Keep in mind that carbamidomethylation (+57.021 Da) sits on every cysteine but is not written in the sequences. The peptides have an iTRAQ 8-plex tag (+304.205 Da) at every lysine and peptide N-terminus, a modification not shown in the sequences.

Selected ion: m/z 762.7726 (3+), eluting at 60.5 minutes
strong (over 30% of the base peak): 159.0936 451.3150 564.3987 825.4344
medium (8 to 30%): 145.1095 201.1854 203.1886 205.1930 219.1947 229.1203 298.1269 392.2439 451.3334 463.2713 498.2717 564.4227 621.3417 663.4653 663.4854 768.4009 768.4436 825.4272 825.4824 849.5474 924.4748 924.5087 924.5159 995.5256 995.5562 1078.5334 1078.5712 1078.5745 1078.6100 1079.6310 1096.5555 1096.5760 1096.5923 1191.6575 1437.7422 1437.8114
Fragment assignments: 451.3150 y1 +K, 564.3987 y2 +L, 663.4653 y3 +V, 849.5474 y4 +W, 392.2439 b1 +S, 621.3417 b4 +ATG, 825.4344 b6 +FG, 924.5087 b7 +V, 995.5562 b8 +A, 1096.5923 b9 +T, 1437.8114 b12 +LVE, 1078.5745 b9-H2O, 1191.6575 b10-H2O, 159.0936 W immonium
Leading candidate: SATGFGVATLVEWVLK (0.99)
Share of listed intensity explained: 53%; Backbone bonds with an ion: 10 of 15; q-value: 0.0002

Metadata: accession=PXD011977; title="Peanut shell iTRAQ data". Source species: Arachis hypogaea. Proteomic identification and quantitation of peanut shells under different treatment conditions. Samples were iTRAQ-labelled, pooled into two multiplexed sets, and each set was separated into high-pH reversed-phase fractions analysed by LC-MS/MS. Sample conditions: run type: fraction series; material: shell; extract: high-pH reversed-phase peptide fraction; itraq channels: mixed treatment conditions. The digest was prepared with trypsin. Instrument = TripleTOF 5600.